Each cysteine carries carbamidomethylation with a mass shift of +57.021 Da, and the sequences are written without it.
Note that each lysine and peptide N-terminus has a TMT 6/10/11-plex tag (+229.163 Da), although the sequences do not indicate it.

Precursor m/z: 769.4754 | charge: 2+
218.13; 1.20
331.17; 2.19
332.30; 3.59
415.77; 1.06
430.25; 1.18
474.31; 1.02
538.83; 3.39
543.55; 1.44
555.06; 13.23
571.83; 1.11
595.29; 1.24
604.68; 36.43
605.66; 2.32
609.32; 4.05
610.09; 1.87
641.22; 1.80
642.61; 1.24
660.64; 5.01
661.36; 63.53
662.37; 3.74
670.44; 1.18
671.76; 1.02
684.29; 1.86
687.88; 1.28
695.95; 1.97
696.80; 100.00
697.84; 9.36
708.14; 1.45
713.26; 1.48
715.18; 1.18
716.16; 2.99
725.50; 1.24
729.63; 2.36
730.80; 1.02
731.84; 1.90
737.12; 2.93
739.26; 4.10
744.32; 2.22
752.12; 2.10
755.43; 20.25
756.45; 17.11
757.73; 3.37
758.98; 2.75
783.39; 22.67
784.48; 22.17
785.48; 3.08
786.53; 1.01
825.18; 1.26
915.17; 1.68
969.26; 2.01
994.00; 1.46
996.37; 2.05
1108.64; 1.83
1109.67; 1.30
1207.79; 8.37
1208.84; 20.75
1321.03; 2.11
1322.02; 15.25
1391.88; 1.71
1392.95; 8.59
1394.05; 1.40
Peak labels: 331.17 [y3] | 755.43 [y7] | 783.39 [b5] | 1207.79 [b9] | 1321.03 [b10]
Proposed sequence: LVELVPDLVLAQ
Reliability: 90%
Formula: C69[13C]4H125N14[15N]O20
Calculated mass: 1536.9330 Da
Precursor mass error: +2.1 ppm
Share of listed intensity explained: 12%
Bonds covered: 3 of 11
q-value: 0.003
Organism: Paratrimastix pyriformis
Precursor neutral mass: 1536.936 Da
Order not fixed by the main ion series: L1-V5, P6-V9, A11-Q12

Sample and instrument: The sample comes from Paratrimastix pyriformis. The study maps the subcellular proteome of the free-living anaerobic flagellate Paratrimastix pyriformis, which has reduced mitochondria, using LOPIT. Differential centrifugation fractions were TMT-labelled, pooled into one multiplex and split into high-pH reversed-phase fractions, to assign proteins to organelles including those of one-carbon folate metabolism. The sample: material: cells; tmt channels: differential centrifugation subcellular fractions (LOPIT). Cleaved with trypsin. For these measurements the instrument was Orbitrap Fusion and fragmentation was done by CID. Fragments were measured at unit resolution, so match them within 0.5 m/z.